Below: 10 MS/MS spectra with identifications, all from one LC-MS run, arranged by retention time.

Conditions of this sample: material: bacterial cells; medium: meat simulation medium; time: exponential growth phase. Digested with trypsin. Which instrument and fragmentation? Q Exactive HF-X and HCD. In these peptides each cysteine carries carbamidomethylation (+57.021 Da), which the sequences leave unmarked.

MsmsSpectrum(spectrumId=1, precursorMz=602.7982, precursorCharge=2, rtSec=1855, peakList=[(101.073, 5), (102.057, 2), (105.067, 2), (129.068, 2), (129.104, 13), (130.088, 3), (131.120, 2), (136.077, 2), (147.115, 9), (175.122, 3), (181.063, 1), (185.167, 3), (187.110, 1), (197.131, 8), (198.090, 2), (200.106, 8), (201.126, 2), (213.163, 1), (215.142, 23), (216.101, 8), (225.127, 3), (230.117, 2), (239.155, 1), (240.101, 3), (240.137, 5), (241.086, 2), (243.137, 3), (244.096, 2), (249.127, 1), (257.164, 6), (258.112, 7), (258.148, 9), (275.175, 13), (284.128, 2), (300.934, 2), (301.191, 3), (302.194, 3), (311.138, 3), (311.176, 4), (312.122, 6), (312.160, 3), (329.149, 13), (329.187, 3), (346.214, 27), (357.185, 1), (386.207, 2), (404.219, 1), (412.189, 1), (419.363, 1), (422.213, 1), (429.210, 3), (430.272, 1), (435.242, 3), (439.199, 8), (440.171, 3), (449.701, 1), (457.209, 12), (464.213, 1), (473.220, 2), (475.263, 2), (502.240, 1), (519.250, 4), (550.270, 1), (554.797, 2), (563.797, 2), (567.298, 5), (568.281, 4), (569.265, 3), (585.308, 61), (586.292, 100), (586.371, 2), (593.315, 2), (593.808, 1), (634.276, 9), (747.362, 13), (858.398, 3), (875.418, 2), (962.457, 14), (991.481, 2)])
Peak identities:
m/z 147.115: y1
m/z 275.175: y2
m/z 404.219: y3
m/z 519.250: y4
m/z 634.276: y5
m/z 747.362: y6
m/z 875.418: y7
m/z 962.457: y8
m/z 243.137: b2
m/z 129.104: y1-H2O
m/z 130.088: y1-NH3
m/z 257.164: y2-H2O
m/z 258.148: y2-NH3
m/z 386.207: y3-H2O
m/z 858.398: y7-NH3
m/z 429.210: y7-H2O++
m/z 473.220: y8-NH3++
m/z 225.127: b2-H2O
m/z 312.160: b3-H2O
m/z 102.057: a1
m/z 215.142: a2
m/z 311.176: internal ISQ-H2O
m/z 329.187: internal ISQ
m/z 357.185: internal QLD
m/z 101.073: imm Q
Sequence: EISQLDDEQK
Assignment confidence: very high
Formula: C49H81N13O22
Precursor mass error: +16.5 ppm
Intensity explained: 31%
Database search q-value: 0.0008
Measured neutral mass: 1203.582 Da

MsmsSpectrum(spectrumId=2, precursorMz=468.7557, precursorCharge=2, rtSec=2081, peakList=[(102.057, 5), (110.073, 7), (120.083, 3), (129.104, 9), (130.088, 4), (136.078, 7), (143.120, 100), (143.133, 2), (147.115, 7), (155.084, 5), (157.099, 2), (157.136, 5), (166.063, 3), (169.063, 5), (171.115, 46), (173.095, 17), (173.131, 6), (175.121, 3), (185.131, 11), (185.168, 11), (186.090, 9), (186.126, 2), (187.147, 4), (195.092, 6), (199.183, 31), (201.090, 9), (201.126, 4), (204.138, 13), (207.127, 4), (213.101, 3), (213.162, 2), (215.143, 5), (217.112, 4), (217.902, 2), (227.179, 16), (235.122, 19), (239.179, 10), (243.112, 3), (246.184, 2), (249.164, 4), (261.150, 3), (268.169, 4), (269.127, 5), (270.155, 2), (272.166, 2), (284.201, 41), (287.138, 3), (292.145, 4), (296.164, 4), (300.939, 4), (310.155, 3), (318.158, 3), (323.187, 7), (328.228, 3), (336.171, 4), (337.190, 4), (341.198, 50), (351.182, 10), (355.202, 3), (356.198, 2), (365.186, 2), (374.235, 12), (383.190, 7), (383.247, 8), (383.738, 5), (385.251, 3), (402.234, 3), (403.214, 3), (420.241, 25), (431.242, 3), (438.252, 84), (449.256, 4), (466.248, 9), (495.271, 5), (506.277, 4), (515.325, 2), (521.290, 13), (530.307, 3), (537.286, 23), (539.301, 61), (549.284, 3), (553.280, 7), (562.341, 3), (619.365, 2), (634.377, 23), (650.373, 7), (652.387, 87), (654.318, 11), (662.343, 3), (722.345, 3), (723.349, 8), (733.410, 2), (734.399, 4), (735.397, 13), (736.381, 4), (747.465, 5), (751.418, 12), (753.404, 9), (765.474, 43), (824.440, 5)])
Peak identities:
m/z 175.121: y1
m/z 466.248: y4
m/z 537.286: y5
m/z 650.373: y6
m/z 751.418: y7
m/z 186.090: b2
m/z 287.138: b3
m/z 733.410: y7-H2O
m/z 734.399: y7-NH3
m/z 431.242: y8-H2O++
m/z 169.063: b2-NH3
m/z 269.127: b3-H2O
m/z 120.083: imm F
Sequence: GQTIAFSGR
Assignment confidence: high
Formula: C40H65N13O13
Precursor mass error: +15.3 ppm
Intensity explained: 8%
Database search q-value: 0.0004
Measured neutral mass: 935.497 Da
Apparently also in the isolation window: GLILTPHGK [z=2] - y1 147.115, b2 171.115, y2 204.138, b3 284.201, y3 341.198, y4 438.252, y5 539.301, y6 652.387, y7 765.474

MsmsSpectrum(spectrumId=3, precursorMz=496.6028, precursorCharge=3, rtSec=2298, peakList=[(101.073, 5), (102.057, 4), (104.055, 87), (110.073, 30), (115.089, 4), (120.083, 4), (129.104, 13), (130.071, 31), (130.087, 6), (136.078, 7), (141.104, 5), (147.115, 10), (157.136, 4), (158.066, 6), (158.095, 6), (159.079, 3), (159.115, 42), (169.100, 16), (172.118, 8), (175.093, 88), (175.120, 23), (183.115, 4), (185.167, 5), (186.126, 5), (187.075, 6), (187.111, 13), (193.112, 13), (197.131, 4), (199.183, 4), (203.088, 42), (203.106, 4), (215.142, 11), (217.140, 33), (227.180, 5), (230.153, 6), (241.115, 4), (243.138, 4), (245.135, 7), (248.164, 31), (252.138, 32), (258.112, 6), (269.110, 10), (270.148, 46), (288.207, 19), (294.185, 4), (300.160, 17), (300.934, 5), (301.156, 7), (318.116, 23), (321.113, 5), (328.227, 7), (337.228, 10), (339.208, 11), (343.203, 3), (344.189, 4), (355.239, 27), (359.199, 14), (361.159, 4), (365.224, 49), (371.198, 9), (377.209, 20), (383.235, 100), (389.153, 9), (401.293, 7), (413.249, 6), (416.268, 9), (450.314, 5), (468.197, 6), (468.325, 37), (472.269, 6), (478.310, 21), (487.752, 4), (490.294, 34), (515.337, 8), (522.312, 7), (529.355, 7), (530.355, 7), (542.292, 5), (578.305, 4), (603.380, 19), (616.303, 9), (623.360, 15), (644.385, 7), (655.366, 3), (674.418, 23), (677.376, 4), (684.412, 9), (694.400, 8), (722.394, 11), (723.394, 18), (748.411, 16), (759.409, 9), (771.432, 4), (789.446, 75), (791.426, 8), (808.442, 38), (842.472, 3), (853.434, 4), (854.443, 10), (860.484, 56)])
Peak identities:
m/z 175.120: y1
m/z 288.207: y2
m/z 416.268: y3
m/z 515.337: y4
m/z 644.385: y5
m/z 759.409: y6
m/z 616.303: b6
m/z 158.095: y1-NH3
m/z 230.153: a2
m/z 101.073: imm Q
m/z 102.057: imm E
Sequence: KEATGELDEVQIR
Assignment confidence: high
Formula: C62H106N18O24
Precursor mass error: +16.0 ppm
Intensity explained: 7%
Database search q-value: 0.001
Measured neutral mass: 1486.787 Da
Apparently also in the isolation window: MADAIIETK [z=2] - y1 147.115, b2 203.088, y2 248.164, b3 318.116, y3 377.209, b4 389.153, y4 490.294, y5 603.380, y6 674.418, y7 789.446, y8 860.484

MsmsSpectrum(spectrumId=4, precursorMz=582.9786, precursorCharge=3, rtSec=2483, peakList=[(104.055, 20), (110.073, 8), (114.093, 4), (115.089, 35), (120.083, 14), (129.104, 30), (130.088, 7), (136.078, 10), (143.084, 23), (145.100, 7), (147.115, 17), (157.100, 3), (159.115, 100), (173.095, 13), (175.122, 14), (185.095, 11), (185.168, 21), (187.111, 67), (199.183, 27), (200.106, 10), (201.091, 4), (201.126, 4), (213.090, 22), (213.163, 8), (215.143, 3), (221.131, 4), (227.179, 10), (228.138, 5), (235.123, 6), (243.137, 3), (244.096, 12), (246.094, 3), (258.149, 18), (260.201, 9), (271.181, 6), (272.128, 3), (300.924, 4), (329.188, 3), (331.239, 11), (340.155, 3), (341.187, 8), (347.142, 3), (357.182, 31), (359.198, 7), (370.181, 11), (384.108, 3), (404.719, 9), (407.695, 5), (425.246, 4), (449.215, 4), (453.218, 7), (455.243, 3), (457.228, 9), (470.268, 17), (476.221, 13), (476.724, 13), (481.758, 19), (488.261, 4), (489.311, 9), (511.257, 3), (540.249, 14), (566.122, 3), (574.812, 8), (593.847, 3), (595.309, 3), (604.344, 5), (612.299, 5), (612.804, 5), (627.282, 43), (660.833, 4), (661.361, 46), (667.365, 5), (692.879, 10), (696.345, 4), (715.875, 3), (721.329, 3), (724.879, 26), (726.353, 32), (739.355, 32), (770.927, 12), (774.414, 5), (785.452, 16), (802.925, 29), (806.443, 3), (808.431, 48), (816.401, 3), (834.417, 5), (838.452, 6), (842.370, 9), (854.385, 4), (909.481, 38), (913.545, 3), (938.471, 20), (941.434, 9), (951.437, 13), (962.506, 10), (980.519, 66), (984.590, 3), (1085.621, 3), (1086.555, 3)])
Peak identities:
m/z 147.115: y1
m/z 260.201: y2
m/z 331.239: y3
m/z 785.452: y7
m/z 913.545: y8
m/z 984.590: y9
m/z 593.847: y11++
m/z 667.365: y12++
m/z 724.879: y13++
m/z 774.414: y14++
m/z 802.925: y15++
m/z 838.452: y16++
m/z 143.084: b2
m/z 200.106: b3
m/z 129.104: y1-H2O
m/z 130.088: y1-NH3
m/z 692.879: y13-CH4SO++
m/z 715.875: y13-H2O++
m/z 770.927: y15-CH4SO++
m/z 806.443: y16-CH4SO++
m/z 115.089: a2
m/z 104.055: imm M
Sequence: AAGVDM[+15.9949]TTAKPIEDALK
Assignment confidence: very high
Formula: C74H127N19O27S
Precursor mass error: +15.4 ppm
Intensity explained: 22%
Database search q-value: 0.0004
Measured neutral mass: 1745.914 Da
Apparently also in the isolation window: SVATFGDSAALK [z=2] - b2 187.111, b3 258.149, b4 359.198, y5 489.311, y7 661.361, y8 808.431, y9 909.481, y10 980.519

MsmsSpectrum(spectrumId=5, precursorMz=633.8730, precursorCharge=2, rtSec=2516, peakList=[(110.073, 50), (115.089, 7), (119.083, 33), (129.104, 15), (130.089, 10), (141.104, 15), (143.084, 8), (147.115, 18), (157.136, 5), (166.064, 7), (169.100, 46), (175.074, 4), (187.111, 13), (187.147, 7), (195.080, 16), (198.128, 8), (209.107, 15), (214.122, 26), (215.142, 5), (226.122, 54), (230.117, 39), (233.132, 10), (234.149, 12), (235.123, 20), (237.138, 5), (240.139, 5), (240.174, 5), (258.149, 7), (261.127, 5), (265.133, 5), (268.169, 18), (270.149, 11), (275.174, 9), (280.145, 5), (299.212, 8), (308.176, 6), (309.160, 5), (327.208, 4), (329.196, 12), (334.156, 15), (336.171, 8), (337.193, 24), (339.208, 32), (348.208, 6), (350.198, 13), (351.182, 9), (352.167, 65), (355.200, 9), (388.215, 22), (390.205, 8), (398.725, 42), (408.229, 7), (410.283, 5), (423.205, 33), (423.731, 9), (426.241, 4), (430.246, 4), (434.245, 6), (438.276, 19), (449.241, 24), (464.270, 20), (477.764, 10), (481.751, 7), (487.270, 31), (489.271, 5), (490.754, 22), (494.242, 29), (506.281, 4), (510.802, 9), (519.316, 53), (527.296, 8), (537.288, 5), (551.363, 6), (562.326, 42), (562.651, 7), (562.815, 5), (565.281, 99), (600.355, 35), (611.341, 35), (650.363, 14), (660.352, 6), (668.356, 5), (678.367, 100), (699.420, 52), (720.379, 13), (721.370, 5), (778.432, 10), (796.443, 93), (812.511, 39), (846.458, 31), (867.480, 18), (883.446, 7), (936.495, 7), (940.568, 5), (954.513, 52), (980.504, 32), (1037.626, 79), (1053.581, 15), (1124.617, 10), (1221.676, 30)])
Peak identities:
m/z 329.196: y3
m/z 430.246: y4
m/z 487.270: y5
m/z 600.355: y6
m/z 699.420: y7
m/z 812.511: y8
m/z 940.568: y9
m/z 1037.626: y10
m/z 519.316: y10++
m/z 230.117: b2
m/z 510.802: y10-NH3++
m/z 309.160: b3-H2O
m/z 650.363: b6-NH3
Sequence: TQPQIVIGTPGR
Assignment confidence: very high
Formula: C55H95N17O17
Precursor mass error: +17.6 ppm
Intensity explained: 19%
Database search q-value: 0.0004
Measured neutral mass: 1265.731 Da

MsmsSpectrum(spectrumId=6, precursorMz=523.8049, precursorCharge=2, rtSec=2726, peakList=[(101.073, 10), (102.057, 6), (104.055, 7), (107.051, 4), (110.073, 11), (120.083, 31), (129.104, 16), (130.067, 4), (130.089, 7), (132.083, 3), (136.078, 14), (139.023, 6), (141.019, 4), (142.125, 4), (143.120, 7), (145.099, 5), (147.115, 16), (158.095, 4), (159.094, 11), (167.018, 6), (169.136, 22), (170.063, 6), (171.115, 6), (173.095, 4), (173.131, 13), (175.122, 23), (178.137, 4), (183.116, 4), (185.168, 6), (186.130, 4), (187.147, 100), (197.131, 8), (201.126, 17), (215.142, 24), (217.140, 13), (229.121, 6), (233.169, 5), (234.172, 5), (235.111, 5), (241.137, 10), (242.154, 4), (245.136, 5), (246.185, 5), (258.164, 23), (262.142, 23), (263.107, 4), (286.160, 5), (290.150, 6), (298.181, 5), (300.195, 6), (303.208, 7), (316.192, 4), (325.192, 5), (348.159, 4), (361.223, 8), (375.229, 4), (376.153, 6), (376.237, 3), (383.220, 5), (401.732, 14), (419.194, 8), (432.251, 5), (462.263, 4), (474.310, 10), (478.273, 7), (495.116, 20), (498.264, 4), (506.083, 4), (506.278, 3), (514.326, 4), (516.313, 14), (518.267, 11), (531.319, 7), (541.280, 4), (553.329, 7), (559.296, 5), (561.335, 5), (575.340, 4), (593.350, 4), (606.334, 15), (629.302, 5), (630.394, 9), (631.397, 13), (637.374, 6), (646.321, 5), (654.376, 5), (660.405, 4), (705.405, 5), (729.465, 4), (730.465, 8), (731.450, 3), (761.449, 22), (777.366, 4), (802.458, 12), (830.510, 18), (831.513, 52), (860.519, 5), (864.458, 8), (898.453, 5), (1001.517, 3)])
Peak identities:
m/z 147.115: y1
m/z 246.185: y2
m/z 375.229: y3
m/z 462.263: y4
m/z 561.335: y5
m/z 660.405: y6
m/z 761.449: y7
m/z 860.519: y8
m/z 286.160: b2
m/z 129.104: y1-H2O
m/z 130.089: y1-NH3
m/z 654.376: b6-H2O
m/z 258.164: a2
m/z 102.057: imm E
m/z 159.094: imm W
Sequence: WVTVVSEVK
Assignment confidence: high
Formula: C49H79N11O14
Precursor mass error: +13.8 ppm
Intensity explained: 14%
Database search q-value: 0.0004
Measured neutral mass: 1045.595 Da
Apparently also in the isolation window: TITVVVEGVK [z=2] - b2 215.142, y3 303.208, b3 316.192, y4 432.251, y5 531.319, y6 630.394, y7 729.465, y8 830.510

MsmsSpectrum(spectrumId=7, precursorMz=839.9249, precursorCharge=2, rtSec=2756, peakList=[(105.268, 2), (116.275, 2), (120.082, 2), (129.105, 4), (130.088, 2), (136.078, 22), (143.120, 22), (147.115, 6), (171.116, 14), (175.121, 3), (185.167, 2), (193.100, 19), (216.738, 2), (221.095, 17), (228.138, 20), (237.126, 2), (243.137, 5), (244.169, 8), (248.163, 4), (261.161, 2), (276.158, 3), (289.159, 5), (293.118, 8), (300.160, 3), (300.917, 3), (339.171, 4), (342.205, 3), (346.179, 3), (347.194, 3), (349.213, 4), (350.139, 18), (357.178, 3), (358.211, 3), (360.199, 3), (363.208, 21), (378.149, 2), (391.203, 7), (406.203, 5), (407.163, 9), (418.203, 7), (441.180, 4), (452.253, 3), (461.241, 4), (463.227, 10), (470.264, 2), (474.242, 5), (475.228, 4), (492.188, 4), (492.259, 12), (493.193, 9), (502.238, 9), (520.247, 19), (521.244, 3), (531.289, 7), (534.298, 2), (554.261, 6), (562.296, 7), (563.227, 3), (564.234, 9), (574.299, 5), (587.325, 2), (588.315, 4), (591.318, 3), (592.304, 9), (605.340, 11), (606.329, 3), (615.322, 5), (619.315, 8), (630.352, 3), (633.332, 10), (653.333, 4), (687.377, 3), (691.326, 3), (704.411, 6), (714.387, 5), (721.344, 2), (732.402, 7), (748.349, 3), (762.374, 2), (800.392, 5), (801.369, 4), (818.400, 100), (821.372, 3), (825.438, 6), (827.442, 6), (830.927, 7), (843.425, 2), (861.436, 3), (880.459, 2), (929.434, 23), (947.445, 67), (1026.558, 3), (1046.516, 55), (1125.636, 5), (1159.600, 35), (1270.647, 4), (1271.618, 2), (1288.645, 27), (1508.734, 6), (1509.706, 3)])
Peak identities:
m/z 147.115: y1
m/z 248.163: y2
m/z 349.213: y3
m/z 592.304: y5
m/z 721.344: y6
m/z 818.400: y7
m/z 947.445: y8
m/z 1046.516: y9
m/z 1159.600: y10
m/z 1288.645: y11
m/z 1508.734: y13
m/z 171.116: b2
m/z 228.138: b3
m/z 391.203: b4
m/z 520.247: b5
m/z 633.332: b6
m/z 732.402: b7
m/z 129.105: y1-H2O
m/z 130.088: y1-NH3
m/z 800.392: y7-H2O
m/z 801.369: y7-NH3
m/z 929.434: y8-H2O
m/z 1271.618: y11-NH3
m/z 502.238: b5-H2O
m/z 615.322: b6-H2O
m/z 714.387: b7-H2O
m/z 143.120: a2
m/z 363.208: a4
m/z 605.340: a6
m/z 704.411: a7
m/z 193.100: internal GY-CO
m/z 221.095: internal GY
m/z 243.137: internal EL
m/z 293.118: internal YE
m/z 342.205: internal ELV
m/z 350.139: internal GYE
m/z 406.203: internal YEL
m/z 463.227: internal IGYE
m/z 136.078: imm Y
Sequence: GIGYELVEPEENTTK
Assignment confidence: very high
Formula: C73H115N17O28
Precursor mass error: +15.2 ppm
Intensity explained: 71%
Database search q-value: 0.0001
Measured neutral mass: 1677.835 Da
Apparently also in the isolation window: STDHLVNLAEQINPK [z=2] - y2 244.169, y3 358.211, b4 441.180, b5 554.261, b6 653.333, b8 880.459, y10 1125.636

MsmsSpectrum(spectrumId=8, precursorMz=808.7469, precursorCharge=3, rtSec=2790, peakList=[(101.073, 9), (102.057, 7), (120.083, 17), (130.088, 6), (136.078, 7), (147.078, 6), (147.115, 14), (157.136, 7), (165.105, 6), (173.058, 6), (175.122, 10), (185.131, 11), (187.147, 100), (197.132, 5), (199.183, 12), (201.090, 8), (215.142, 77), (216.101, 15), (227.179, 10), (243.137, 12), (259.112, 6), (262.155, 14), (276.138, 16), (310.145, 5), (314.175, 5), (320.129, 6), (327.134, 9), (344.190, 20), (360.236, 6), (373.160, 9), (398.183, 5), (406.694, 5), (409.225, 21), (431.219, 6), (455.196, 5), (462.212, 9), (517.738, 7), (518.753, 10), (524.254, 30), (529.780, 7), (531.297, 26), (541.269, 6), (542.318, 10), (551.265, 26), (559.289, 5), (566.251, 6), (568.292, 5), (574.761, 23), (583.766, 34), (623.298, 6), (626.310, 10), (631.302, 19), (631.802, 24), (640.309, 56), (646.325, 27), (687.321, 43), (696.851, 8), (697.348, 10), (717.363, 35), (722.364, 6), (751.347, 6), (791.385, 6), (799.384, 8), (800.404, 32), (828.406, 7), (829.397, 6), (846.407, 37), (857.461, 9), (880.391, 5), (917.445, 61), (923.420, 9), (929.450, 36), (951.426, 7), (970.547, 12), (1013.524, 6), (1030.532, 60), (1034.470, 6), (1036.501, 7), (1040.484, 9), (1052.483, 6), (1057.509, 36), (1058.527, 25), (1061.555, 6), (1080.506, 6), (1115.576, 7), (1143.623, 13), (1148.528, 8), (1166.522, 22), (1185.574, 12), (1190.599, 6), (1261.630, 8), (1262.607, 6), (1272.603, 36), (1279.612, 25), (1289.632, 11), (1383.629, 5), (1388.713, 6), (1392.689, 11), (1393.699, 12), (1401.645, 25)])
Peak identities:
m/z 147.115: y1
m/z 529.780: y9++
m/z 1115.576: y10
m/z 1289.632: y12
m/z 1388.713: y13
m/z 551.265: b5
m/z 276.138: b5++
m/z 398.183: b7++
m/z 923.420: b8
m/z 462.212: b8++
m/z 1036.501: b9
m/z 518.753: b9++
m/z 568.292: b10++
m/z 130.088: y1-NH3
m/z 1185.574: y11-NH3
m/z 1272.603: y12-NH3
m/z 559.289: b10-H2O++
m/z 646.325: b12-H2O++
m/z 101.073: imm Q
m/z 102.057: imm E
Sequence: HEGNIPM[+15.9949]QIVSSGPDTDLEQIK
Assignment confidence: high
Formula: C102H166N28O38S
Precursor mass error: +22.7 ppm
Intensity explained: 15%
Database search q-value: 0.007
Measured neutral mass: 2423.219 Da

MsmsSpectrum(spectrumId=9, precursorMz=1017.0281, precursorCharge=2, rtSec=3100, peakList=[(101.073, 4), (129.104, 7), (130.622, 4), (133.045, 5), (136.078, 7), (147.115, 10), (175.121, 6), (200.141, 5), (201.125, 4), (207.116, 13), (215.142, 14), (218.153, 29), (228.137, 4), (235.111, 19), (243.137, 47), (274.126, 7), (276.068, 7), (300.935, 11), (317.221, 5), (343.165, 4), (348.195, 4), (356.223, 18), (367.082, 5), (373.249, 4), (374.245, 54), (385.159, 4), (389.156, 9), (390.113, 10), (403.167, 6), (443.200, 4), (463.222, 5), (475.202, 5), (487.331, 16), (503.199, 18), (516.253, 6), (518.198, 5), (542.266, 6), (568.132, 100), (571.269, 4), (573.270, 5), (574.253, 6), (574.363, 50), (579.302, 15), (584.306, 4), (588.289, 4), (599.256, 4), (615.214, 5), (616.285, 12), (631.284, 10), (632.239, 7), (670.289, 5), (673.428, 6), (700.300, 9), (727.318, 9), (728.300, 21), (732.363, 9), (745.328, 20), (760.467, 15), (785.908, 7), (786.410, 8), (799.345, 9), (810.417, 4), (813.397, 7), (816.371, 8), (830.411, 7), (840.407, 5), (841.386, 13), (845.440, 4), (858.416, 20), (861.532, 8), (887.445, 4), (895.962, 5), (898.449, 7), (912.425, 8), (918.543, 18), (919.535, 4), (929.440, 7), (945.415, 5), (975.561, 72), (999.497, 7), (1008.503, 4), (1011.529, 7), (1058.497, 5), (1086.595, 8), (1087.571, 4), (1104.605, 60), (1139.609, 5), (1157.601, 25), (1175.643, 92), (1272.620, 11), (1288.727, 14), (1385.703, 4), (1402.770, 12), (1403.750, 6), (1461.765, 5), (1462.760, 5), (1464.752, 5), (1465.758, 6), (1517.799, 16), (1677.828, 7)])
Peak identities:
m/z 147.115: y1
m/z 218.153: y2
m/z 317.221: y3
m/z 374.245: y4
m/z 487.331: y5
m/z 574.363: y6
m/z 673.428: y7
m/z 760.467: y8
m/z 918.543: y10
m/z 975.561: y11
m/z 1104.605: y12
m/z 1175.643: y13
m/z 1288.727: y14
m/z 1402.770: y15
m/z 1517.799: y16
m/z 1677.828: y17
m/z 895.962: y18++
m/z 243.137: b2
m/z 356.223: b3
m/z 516.253: b4
m/z 631.284: b5
m/z 745.328: b6
m/z 858.416: b7
m/z 1058.497: b9
m/z 129.104: y1-H2O
m/z 200.141: y2-H2O
m/z 201.125: y2-NH3
m/z 1086.595: y12-H2O
m/z 1087.571: y12-NH3
m/z 830.411: y17-H2O++
m/z 887.445: y18-NH3++
m/z 727.318: b6-H2O
m/z 728.300: b6-NH3
m/z 840.407: b7-H2O
m/z 841.386: b7-NH3
m/z 912.425: b8-NH3
m/z 215.142: a2
m/z 228.137: internal NL
m/z 274.126: internal LC
m/z 276.068: internal CD
m/z 343.165: internal DNL
m/z 385.159: internal ELC-H2O
m/z 389.156: internal LCD
m/z 390.113: internal CDN
m/z 403.167: internal ELC
m/z 503.199: internal LCDN
m/z 518.198: internal ELCD
m/z 133.045: imm C(cam)
Sequence: IELCDNLAEGGTSVSIGVAK
Assignment confidence: very high
Formula: C85H145N23O32S
Precursor mass error: +13.3 ppm
Intensity explained: 64%
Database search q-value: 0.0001
Measured neutral mass: 2032.042 Da

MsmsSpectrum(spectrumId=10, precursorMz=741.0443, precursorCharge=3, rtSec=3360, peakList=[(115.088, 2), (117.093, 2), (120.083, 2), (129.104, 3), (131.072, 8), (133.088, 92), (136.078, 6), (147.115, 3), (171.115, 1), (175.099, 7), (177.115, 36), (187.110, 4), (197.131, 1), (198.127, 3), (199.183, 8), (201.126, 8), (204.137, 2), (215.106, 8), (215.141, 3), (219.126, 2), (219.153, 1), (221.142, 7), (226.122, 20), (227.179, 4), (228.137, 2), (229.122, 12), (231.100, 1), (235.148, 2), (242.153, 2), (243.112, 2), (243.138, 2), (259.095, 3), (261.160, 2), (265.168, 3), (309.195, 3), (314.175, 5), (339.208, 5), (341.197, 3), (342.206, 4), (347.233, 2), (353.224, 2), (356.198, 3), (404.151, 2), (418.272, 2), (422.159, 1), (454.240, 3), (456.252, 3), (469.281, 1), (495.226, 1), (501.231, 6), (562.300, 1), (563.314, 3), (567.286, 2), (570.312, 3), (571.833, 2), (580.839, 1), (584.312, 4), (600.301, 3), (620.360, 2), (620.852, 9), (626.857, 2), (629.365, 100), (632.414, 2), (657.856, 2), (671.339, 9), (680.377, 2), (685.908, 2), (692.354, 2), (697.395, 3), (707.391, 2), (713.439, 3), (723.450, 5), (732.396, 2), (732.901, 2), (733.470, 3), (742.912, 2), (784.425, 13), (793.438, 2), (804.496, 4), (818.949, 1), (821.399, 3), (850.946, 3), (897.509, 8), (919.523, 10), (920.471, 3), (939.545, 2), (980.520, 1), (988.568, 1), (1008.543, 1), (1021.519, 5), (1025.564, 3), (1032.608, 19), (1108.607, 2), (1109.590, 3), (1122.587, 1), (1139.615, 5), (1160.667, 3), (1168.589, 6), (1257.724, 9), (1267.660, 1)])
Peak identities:
m/z 939.545: y9
m/z 657.856: y12++
m/z 707.391: y13++
m/z 742.912: y14++
m/z 793.438: y15++
m/z 850.946: y16++
m/z 259.095: b2
m/z 422.159: b3
m/z 784.425: y15-H2O++
m/z 818.949: y16-CH4SO++
m/z 404.151: b3-H2O
m/z 231.100: a2
m/z 136.078: imm Y
Sequence: EEYVDTAVM[+15.9949]EVSSHALVLGR
Assignment confidence: high
Formula: C95H153N25O34S
Precursor mass error: +17.0 ppm
Intensity explained: 7%
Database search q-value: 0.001
Measured neutral mass: 2220.111 Da
Apparently also in the isolation window: DLLNQIIAVCHGK [z=2] - y1 147.115, y2 204.137, b2 229.122, y3 341.197, b3 342.206, b4 456.252, y4 501.231, b5 584.312, y5 600.301, y6 671.339, b6 697.395, y8 897.509, y9 1025.564, y10 1139.615